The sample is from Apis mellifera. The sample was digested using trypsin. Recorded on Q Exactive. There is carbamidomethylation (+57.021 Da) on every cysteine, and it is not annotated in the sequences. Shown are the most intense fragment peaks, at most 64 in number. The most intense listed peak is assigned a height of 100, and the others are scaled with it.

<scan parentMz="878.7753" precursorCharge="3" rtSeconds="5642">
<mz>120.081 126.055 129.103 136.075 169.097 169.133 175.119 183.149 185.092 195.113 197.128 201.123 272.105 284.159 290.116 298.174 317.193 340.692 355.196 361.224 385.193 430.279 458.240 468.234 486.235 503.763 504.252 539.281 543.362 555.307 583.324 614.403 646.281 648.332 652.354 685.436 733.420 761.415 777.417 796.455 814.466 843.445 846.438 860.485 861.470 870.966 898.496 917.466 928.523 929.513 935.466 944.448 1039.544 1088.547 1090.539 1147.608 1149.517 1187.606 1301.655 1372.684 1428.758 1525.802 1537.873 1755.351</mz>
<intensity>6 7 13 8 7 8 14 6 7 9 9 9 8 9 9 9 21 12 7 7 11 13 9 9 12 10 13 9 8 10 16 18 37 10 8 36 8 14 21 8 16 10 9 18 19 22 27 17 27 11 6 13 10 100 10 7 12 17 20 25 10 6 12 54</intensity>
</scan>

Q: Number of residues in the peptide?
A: The peptide is 26 residues long.

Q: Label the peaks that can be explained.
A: 120.081 = imm. F | 175.119 = y1 | 201.123 = internal SL | 272.105 = b3-H2O | 290.116 = b3 | 317.193 = y3 | 385.193 = b4-H2O | 430.279 = y4 | 486.235 = b5-H2O | 504.252 = b5 | 543.362 = y5 | 614.403 = y6 | 685.436 = y7 | 796.455 = y8-H2O | 814.466 = y8 | 928.523 = y9 | 1088.547 = y10 | 1149.517 = b12 | 1187.606 = y11 | 1301.655 = y12 | 1372.684 = y13

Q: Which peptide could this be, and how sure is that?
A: MASLTPGFTGADIANVCNEAALIAAR, 0.99

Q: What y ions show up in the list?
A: y1, y3, y4, y5, y6, y7, y8, y9, y10, y11, y12 and y13.

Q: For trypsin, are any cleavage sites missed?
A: No, none.